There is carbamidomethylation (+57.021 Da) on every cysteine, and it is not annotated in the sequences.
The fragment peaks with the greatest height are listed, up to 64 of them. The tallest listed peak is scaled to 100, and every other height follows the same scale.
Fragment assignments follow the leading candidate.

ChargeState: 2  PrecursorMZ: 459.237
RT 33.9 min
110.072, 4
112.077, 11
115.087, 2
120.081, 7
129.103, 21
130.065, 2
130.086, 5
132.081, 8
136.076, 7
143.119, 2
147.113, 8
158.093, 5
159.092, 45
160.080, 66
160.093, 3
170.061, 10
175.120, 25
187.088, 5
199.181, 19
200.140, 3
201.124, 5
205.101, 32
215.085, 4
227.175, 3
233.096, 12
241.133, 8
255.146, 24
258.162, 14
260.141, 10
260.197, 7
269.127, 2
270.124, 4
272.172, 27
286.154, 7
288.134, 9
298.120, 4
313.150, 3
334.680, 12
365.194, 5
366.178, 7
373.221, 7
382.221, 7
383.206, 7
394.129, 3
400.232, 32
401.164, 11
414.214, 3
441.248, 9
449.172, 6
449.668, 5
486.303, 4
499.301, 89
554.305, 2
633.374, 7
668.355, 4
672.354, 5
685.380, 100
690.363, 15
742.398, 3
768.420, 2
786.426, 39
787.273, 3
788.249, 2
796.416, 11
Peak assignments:
158.093: y1-NH3
159.092: imm W
160.093: imm W isotope
175.120: y1
205.101: a2
215.085: b2-H2O
233.096: b2
255.146: y2-NH3
258.162: int. WV-CO
260.141: int. TW-CO
270.124: int. TW-H2O
272.172: y2
286.154: int. WV
288.134: int. TW
334.680: y5-NH3++
382.221: y3-H2O
383.206: y3-NH3
400.232: y3
401.164: b3-H2O
414.214: int. WVQ
499.301: y4
668.355: y5-NH3
685.380: y5
768.420: y6-H2O
786.426: y6
Candidate sequences: {"MTWVQPR": "99%"}
Modifications: none
Calculated mass: 916.4589 Da
Intensity explained: 63%
Taxon: Homo sapiens
Precursor neutral mass: 916.459 Da
Stretches of unproven order: none

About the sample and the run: The sample originates from Homo sapiens. Ion dissociation was performed by HCD.